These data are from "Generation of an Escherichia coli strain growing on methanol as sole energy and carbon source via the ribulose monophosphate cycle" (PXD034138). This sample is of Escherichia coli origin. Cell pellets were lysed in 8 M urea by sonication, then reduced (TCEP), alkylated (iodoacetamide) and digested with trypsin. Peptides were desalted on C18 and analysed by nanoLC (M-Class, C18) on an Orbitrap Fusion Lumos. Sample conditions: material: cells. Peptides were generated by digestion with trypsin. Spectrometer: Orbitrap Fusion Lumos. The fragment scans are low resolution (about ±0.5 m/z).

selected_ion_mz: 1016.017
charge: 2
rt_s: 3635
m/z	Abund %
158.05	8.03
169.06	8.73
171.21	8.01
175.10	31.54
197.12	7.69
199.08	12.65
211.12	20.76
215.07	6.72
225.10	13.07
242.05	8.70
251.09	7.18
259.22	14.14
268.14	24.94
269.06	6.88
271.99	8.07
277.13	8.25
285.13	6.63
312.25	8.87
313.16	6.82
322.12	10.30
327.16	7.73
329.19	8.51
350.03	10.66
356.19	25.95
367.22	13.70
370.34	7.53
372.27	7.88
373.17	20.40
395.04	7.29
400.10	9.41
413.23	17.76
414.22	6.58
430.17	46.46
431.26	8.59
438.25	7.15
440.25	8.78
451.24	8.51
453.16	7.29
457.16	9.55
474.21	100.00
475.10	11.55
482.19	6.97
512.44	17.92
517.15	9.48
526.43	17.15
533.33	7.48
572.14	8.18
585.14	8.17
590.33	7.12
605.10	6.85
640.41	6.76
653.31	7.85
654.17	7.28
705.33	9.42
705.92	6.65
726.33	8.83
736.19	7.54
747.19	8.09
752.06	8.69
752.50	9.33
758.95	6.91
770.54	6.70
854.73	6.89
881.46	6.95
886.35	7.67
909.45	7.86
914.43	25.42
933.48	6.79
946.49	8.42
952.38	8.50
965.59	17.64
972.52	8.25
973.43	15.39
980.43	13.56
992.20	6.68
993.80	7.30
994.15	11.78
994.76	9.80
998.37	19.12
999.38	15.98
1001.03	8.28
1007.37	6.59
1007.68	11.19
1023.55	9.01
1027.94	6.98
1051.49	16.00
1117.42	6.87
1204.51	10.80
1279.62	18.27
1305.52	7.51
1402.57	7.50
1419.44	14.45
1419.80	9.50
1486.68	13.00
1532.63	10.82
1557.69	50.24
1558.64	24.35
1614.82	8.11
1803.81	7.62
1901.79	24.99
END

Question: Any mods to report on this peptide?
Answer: No, none to report.

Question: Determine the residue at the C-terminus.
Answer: Arginine, R.

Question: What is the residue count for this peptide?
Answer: Peptide length = 18 residues.

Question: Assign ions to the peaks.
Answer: 158.05 -> y1-NH3+, 175.10 -> y1+, 211.12 -> b2-NH3+, 268.14 -> b3-NH3+, 285.13 -> b3+, 356.19 -> y3-NH3+, 370.34 -> a4+, 373.17 -> y3+, 457.16 -> y4-NH3+, 474.21 -> y4+, 475.10 -> y4+ 13C, 482.19 -> b5-NH3+, 526.43 -> b10++, 572.14 -> y5-NH3+, 640.41 -> b12++, 653.31 -> y11++, 726.33 -> b7+, 881.46 -> y7+, 914.43 -> b9+, 980.43 -> y8+, 1023.55 -> a10+, 1051.49 -> b10+, 1117.42 -> y9+, 1204.51 -> y10+, 1279.62 -> b12+, 1305.52 -> y11+, 1402.57 -> y12-NH3+, 1532.63 -> y13+, 1557.69 -> b14+, 1558.64 -> b14+ 13C, 1803.81 -> y16+

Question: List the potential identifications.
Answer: ARGITINTSHVEYDTPTR - 99%

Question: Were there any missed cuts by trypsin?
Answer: Yes; the enzyme missed 1, after R2.

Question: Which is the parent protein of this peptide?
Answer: Elongation factor Tu (tufA, P0A6N3), residues 58 to 75.

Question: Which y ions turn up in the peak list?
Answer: y1, y3, y4, y7, y8, y9, y10, y11, y13 and y16.

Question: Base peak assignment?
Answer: The peak at m/z 474.21 comes from y4+, that is, the last 4 residues (TPTR), charge 1+.